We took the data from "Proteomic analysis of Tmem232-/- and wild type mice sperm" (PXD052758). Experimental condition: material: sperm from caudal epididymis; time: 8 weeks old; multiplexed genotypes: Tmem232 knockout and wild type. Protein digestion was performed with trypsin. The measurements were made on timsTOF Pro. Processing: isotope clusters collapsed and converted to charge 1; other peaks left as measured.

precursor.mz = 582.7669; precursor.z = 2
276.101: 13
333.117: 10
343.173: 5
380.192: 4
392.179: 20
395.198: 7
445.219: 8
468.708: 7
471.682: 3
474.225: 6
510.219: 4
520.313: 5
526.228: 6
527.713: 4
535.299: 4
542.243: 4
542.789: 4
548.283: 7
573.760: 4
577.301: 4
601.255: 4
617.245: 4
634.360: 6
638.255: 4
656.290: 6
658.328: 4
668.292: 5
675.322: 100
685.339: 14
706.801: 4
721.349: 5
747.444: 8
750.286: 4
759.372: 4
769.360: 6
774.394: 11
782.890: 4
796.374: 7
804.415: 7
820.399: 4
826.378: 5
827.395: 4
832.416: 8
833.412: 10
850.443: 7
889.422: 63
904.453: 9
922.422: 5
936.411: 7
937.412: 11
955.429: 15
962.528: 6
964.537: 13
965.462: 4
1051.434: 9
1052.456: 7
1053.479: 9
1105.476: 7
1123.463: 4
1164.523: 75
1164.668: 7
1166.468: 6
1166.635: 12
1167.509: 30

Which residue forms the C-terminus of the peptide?
C, cysteine.

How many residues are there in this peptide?
The peptide has 9 residues.

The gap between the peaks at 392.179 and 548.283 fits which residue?
The separation is 156.104, consistent with arginine (R) at residue mass 156.101.

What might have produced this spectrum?
1) IDYRHFGPC[Carbamidomethyl] | very strong

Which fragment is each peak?
276.10 -> y_2 | 333.12 -> y_3 | 343.17 -> b_5++ | 392.18 -> b_3 | 445.22 -> b_7++ | 468.71 -> y_7++ | 526.23 -> y_8++ | 548.28 -> b_4 | 573.76 -> prec-H2O++ | 617.25 -> y_5 | 685.34 -> b_5 | 804.42 -> a_6 | 832.42 -> b_6 | 889.42 -> b_7 | 936.41 -> y_7 | 1051.43 -> y_8 | 1164.52 -> prec

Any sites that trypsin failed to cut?
The enzyme failed to cut after R4, giving a count of 1.